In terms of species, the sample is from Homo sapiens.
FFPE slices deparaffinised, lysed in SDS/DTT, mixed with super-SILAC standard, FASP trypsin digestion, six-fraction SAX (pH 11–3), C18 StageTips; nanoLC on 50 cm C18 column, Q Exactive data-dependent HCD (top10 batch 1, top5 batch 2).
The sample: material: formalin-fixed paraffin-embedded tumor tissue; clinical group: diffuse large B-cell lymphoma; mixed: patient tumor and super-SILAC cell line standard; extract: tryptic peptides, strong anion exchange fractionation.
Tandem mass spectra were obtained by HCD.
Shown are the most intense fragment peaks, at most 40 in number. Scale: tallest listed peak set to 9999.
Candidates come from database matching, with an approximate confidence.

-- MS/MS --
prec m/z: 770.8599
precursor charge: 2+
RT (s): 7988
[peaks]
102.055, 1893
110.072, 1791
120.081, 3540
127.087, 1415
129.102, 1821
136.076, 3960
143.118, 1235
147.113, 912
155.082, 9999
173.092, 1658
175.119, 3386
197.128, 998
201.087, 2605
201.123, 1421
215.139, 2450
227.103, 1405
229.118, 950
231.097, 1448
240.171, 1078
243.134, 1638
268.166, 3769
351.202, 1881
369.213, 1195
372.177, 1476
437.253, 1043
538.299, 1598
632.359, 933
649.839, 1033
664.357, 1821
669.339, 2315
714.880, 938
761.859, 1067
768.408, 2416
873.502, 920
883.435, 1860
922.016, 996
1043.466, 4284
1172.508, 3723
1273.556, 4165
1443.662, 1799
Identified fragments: 175.12 = y1 +R, 437.25 = y3 +YV, 538.30 = y4 +T, 669.34 = y5 +M, 768.41 = y6 +V, 883.44 = y7 +D, 1043.47 = y8 +C(cam), 1172.51 = y9 +E, 1273.56 = y10 +T, 1443.66 = y12 +GL, 155.08 = b2 +PG, 268.17 = b3 +L, 369.21 = b4 +T, 351.20 = b4-H2O, 127.09 = a2, 240.17 = a3, 761.86 = parent-H2O^2, 197.13 = internal LT-H2O, 215.14 = internal LT, 231.10 = internal TE, 102.06 = Imm-E, 136.08 = Imm-Y
Proposed peptide: PGLTEC(cam)DVMTYVR
Estimated confidence: near certain, 99%
Alternatives: none close
PTMs: carbamidomethylation on C6; Elemental formula: C65H105N17O22S2; Explained intensity: 68%; Stretches of unproven order: Y11-V12